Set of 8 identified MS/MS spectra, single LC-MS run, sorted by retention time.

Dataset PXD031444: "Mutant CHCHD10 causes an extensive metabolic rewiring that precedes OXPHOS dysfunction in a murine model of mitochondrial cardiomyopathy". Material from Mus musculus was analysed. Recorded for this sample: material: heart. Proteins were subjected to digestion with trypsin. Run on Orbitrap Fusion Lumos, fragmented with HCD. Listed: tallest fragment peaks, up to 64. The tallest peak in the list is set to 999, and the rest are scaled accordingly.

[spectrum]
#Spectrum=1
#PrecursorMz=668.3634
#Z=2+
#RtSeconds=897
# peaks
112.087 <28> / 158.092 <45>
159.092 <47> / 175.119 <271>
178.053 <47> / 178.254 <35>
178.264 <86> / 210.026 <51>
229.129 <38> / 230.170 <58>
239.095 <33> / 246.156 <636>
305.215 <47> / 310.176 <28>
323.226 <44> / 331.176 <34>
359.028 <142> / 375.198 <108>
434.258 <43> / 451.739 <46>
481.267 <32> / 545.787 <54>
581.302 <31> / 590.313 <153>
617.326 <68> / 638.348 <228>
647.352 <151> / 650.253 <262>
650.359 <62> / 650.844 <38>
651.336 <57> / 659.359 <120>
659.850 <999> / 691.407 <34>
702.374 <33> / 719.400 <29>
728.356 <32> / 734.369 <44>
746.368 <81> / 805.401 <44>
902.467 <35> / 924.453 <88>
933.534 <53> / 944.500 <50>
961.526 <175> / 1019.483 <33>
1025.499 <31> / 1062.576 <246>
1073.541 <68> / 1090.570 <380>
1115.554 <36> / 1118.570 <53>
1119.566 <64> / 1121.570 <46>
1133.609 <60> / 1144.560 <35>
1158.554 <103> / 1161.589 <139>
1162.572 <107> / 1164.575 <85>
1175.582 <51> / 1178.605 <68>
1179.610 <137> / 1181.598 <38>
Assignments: 175.119 (y(1)), 246.156 (y(2)), 375.198 (y(3)), 617.326 (y(5)), 746.368 (y(6)), 902.467 (y(7)), 451.739 (y(7)^2), 434.258 (b(1)), 719.400 (b(3)), 961.526 (b(5)), 481.267 (b(5)^2), 1090.570 (b(6)), 545.787 (b(6)^2), 581.302 (b(7)^2), 158.092 (y(1)-NH3), 229.129 (y(2)-NH3), 728.356 (y(6)-H2O), 702.374 (b(3)-NH3), 944.500 (b(5)-NH3), 1073.541 (b(6)-NH3), 691.407 (a(3)), 933.534 (a(5)), 1062.576 (a(6)), 659.359 (p-H2O^2), 659.850 (p-NH3^2), 112.087 (imm. R-NH3), 305.215 (intact tag)
Assignment: [+304.2071]-ERELEEAR
Assignment confidence: 99%
Mods: a TMTpro tag on the N-terminus

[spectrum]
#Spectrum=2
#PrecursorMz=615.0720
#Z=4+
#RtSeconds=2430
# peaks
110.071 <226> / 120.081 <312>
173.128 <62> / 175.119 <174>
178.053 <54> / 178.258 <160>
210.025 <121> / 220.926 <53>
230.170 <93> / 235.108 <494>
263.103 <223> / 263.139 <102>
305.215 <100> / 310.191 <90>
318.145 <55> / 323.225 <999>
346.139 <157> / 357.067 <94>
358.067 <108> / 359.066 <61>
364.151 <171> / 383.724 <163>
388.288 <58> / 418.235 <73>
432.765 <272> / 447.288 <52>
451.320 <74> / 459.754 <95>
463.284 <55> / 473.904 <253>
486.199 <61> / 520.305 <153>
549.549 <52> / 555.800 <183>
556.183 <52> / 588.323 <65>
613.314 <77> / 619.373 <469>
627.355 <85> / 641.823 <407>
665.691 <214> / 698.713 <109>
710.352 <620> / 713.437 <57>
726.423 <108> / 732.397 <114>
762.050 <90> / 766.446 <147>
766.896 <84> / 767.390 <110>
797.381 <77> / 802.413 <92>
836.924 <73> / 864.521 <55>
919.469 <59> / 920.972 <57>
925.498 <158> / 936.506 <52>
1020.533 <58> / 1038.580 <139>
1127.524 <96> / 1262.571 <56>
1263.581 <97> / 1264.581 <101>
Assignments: 175.119 (y(1)), 864.521 (y(4)), 432.765 (y(4)^2), 555.800 (y(6)^2), 613.314 (y(7)^2), 641.823 (y(8)^2), 710.352 (y(9)^2), 473.904 (y(9)^3), 766.896 (y(10)^2), 802.413 (y(11)^2), 925.498 (b(6)), 1038.580 (b(7)), 588.323 (b(8)^2), 797.381 (b(12)^2), 836.924 (y(12)-H2O^2), 110.071 (imm. H), 120.081 (imm. F), 305.215 (intact tag)
Assignment: [+304.2071]-DFTVSALHGDMDQK[+304.2071]ER
Assignment confidence: 99%
Mods: a TMTpro tag on the N-terminus and a TMTpro tag on K14

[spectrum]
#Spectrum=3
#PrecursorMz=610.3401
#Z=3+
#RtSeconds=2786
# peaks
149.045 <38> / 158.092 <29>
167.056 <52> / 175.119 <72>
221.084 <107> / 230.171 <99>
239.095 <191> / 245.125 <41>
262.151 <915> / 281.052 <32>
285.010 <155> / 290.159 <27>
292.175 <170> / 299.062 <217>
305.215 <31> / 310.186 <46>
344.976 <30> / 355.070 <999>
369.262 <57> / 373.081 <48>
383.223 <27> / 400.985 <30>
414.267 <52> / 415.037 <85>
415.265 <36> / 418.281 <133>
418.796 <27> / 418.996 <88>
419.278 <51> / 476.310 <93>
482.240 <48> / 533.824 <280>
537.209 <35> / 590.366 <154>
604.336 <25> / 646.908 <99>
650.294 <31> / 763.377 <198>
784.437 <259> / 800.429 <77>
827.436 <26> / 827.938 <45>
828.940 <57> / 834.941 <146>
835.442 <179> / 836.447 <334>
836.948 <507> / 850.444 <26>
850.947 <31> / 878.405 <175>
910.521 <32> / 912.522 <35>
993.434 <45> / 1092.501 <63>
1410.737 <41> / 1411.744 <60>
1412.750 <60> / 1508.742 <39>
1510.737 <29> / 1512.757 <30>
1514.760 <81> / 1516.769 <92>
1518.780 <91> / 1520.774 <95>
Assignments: 175.119 (y(1)), 262.151 (y(2)), 537.209 (y(4)), 650.294 (y(5)), 763.377 (y(6)), 878.405 (y(7)), 993.434 (y(8)), 1092.501 (y(9)), 369.262 (b(1)^2), 418.796 (b(2)^2), 476.310 (b(3)^2), 533.824 (b(4)^2), 590.366 (b(5)^2), 646.908 (b(6)^2), 784.437 (b(8)^2), 158.092 (y(1)-NH3), 245.125 (y(2)-NH3), 604.336 (p-H2O^3), 305.215 (intact tag)
Assignment: [+304.2071]-K[+304.2071]VDDIIC[+57.0215]DSR
Assignment confidence: 99%
Mods: a TMTpro tag on the N-terminus, a TMTpro tag on K1 and carbamidomethylation on C7

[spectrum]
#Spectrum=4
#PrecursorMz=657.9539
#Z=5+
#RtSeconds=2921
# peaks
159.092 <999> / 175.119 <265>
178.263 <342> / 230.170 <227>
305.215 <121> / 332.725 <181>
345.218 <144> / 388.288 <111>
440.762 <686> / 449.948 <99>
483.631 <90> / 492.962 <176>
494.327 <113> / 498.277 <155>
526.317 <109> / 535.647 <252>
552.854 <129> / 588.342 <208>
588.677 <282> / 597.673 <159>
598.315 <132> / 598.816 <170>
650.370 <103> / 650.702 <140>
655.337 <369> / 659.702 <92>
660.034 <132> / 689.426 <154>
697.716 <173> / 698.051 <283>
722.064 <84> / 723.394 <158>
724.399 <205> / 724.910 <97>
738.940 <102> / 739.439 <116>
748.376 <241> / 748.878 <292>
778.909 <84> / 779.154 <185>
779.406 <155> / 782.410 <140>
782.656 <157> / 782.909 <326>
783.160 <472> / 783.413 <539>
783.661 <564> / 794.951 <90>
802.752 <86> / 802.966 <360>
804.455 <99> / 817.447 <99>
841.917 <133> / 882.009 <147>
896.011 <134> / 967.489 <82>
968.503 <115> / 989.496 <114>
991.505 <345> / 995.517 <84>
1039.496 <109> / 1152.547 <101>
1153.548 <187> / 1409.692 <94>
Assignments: 175.119 (y(1)), 332.725 (y(3)^2), 440.762 (y(5)^2), 498.277 (y(6)^2), 598.315 (y(8)^2), 655.337 (y(9)^2), 748.376 (y(10)^2), 689.426 (b(3)), 345.218 (b(3)^2), 449.948 (b(6)^3), 738.940 (b(7)^2), 492.962 (b(7)^3), 802.966 (b(8)^2), 535.647 (b(8)^3), 896.011 (b(9)^2), 597.673 (b(9)^3), 659.702 (b(10)^3), 697.716 (b(11)^3), 802.752 (b(14)^3), 552.854 (b(4)-NH3^2), 159.092 (imm. W), 305.215 (intact tag), 598.816 (y(8)^2 iso1), 660.034 (b(10)^3 iso1), 698.051 (b(11)^3 iso1), 739.439 (b(7)^2 iso1), 748.878 (y(10)^2 iso1)
Assignment: [+304.2071]-IRDK[+304.2071]PEEQWWNAEDSEGK[+304.2071]R
Assignment confidence: 99%
Mods: a TMTpro tag on the N-terminus, a TMTpro tag on K4 and a TMTpro tag on K18

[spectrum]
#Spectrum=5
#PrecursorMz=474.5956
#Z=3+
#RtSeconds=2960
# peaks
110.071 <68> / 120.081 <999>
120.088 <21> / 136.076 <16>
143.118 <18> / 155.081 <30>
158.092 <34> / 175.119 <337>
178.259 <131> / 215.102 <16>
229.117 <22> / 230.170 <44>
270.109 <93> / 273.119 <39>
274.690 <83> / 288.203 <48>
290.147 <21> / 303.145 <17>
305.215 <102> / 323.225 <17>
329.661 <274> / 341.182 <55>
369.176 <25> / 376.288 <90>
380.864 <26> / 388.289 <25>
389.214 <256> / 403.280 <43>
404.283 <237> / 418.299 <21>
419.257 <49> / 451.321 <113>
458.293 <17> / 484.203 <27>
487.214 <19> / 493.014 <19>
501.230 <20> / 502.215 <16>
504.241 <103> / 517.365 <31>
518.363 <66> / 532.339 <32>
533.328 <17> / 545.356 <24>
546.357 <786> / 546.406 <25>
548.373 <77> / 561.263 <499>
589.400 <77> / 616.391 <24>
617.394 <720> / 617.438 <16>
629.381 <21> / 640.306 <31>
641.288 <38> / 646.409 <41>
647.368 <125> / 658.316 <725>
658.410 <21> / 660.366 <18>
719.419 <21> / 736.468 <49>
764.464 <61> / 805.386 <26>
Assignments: 175.119 (y(1)), 290.147 (y(2)), 389.214 (y(3)), 504.241 (y(4)), 561.263 (y(5)), 658.316 (y(6)), 329.661 (y(6)^2), 805.386 (y(7)), 404.283 (b(1)), 546.357 (b(3)), 617.394 (b(4)), 764.464 (b(5)), 158.092 (y(1)-NH3), 273.119 (y(2)-NH3), 487.214 (y(4)-NH3), 640.306 (y(6)-H2O), 641.288 (y(6)-NH3), 376.288 (a(1)), 518.363 (a(3)), 589.400 (a(4)), 736.468 (a(5)), 155.081 (internal PG), 215.102 (internal DV), 270.109 (internal PGD), 369.176 (internal PGDV), 484.203 (internal PGDVD), 120.081 (imm. F), 305.215 (intact tag)
Assignment: [+304.2071]-VAAAFPGDVDR
Assignment confidence: 99%
Mods: a TMTpro tag on the N-terminus

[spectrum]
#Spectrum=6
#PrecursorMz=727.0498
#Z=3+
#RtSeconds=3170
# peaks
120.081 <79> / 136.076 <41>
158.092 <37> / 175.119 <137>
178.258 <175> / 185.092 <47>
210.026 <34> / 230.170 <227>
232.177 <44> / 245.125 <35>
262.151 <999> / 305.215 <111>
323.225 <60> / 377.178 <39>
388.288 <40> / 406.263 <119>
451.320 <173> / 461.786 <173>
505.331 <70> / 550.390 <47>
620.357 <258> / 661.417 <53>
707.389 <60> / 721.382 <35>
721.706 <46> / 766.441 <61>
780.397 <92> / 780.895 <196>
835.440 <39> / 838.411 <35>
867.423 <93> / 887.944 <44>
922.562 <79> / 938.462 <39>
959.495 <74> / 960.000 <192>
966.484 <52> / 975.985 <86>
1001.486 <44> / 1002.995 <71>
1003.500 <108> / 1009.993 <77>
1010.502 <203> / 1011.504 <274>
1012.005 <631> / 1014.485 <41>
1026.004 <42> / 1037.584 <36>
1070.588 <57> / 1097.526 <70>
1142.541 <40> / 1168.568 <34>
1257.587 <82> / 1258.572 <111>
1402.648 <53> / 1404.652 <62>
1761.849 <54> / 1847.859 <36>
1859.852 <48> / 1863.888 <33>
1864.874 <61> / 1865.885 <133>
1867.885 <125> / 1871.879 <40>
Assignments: 175.119 (y(1)), 262.151 (y(2)), 377.178 (y(3)), 922.562 (y(5)), 461.786 (y(5)^2), 1037.584 (y(6)), 780.397 (y(10)^2), 406.263 (b(1)), 505.331 (b(2)), 620.357 (b(3)), 707.389 (b(4)), 867.423 (b(5)), 1014.485 (b(6)), 1142.541 (b(7)), 1257.587 (b(8)), 959.495 (b(11)^2), 158.092 (y(1)-NH3), 245.125 (y(2)-NH3), 721.382 (p-NH3^3), 661.417 (internal DLK[+304.2071]), 120.081 (imm. F), 305.215 (intact tag)
Assignment: [+304.2071]-TVDSC[+57.0215]FQDLK[+304.2071]DSR
Assignment confidence: 99%
Mods: a TMTpro tag on the N-terminus, carbamidomethylation on C5 and a TMTpro tag on K10

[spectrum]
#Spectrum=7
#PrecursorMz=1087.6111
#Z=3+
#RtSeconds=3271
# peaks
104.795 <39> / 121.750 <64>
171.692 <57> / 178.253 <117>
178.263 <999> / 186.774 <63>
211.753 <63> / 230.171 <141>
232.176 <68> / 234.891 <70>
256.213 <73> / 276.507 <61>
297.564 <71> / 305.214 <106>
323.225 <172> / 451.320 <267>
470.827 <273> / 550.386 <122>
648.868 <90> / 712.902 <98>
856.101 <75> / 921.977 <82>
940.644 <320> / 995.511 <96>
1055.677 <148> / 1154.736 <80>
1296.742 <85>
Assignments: 451.320 (y(1)), 940.644 (y(3)), 470.827 (y(3)^2), 1055.677 (y(4)), 1154.736 (y(5)), 1296.742 (b(6)), 648.868 (b(6)^2), 712.902 (b(7)^2), 921.977 (b(11)-H2O^2), 995.511 (b(12)-H2O^2), 305.214 (intact tag)
Assignment: [+304.2071]-DVTK[+304.2071]EDQGEYSFVVDGK[+304.2071]K[+304.2071]
Assignment confidence: 90%
Mods: a TMTpro tag on the N-terminus, a TMTpro tag on K4, a TMTpro tag on K17 and a TMTpro tag on K18

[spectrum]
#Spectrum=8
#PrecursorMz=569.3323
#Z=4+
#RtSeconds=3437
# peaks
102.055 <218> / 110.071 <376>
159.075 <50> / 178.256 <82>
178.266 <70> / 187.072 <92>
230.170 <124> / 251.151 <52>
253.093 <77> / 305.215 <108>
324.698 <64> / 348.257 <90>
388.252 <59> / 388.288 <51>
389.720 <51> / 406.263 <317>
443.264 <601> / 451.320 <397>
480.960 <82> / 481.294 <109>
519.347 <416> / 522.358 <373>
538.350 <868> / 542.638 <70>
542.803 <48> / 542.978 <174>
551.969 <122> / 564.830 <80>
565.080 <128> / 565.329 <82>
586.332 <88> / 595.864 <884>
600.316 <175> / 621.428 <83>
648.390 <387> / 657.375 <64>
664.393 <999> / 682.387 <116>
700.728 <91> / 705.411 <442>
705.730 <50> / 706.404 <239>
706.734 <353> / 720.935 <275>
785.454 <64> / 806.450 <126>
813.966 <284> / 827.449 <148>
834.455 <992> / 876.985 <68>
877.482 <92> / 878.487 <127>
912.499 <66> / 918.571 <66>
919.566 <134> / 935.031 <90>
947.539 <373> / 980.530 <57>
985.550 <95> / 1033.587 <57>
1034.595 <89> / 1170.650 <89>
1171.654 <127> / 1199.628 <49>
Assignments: 451.320 (y(1)), 522.358 (y(2)), 621.428 (y(3)), 538.350 (y(7)^2), 595.864 (y(8)^2), 664.393 (y(9)^2), 443.264 (y(9)^3), 720.935 (y(10)^2), 480.960 (y(10)^3), 785.454 (y(11)^2), 813.966 (y(12)^2), 542.978 (y(12)^3), 878.487 (y(13)^2), 935.031 (y(14)^2), 406.263 (b(1)), 519.347 (b(2)), 648.390 (b(3)), 705.411 (b(4)), 834.455 (b(5)), 947.539 (b(6)), 542.803 (b(7)^2), 1199.628 (b(8)), 600.316 (b(8)^2), 827.449 (b(12)^2), 551.969 (b(12)^3), 876.985 (b(13)^2), 912.499 (b(14)^2), 564.830 (p-H2O^4), 565.080 (p-NH3^4), 159.075 (internal EG-CO), 187.072 (internal EG), 251.151 (internal LH), 253.093 (internal HD), 102.055 (imm. E), 110.071 (imm. H), 305.215 (intact tag), 481.294 (y(10)^3 iso1), 565.329 (p-NH3^4 iso1), 877.482 (b(13)^2 iso1)
Assignment: [+304.2071]-TLEGELHDLRGQVAK[+304.2071]
Assignment confidence: 99%
Mods: a TMTpro tag on the N-terminus and a TMTpro tag on K15